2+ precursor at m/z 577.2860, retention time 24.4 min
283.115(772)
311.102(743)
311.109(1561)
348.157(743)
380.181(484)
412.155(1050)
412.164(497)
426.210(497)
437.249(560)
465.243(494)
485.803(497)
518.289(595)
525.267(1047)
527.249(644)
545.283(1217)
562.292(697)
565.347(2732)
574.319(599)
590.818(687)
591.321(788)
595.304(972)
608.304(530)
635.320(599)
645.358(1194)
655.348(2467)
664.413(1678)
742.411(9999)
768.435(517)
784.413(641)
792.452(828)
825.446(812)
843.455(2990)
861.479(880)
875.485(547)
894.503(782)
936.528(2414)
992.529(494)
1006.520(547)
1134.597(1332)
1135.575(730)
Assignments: 742.411 -> y8; 843.455 -> y9; 311.109 -> b2; 545.283 -> parent-CH4SO++; 645.358 -> y7; 412.155 -> b3; 525.267 -> int PAAADV; 825.446 -> y9-H2O; 283.115 -> a2; 348.157 -> b3-CH4SO; 574.319 -> y6; 1006.520 -> y10
Proposed peptide: M[Oxidation]YTPAAADVAK
Confidence: very high
Formula: C50H80N12O17S | Cleavages seen: 5 of 10 | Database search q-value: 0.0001 | Protein match: Elongation factor Ts (tsf, A0A3M7L7Q4) | Species: Chryseobacterium nematophagum

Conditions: Sample organism: Chryseobacterium nematophagum. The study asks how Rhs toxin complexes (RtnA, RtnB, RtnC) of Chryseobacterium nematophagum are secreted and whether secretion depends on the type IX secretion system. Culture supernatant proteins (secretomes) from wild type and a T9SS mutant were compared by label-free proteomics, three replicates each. Sample details: material: culture supernatant (secreted proteins); genotype: wild type; time: overnight culture; extract: TCA precipitation. Proteins were digested with trypsin. The instrument was timsTOF HT.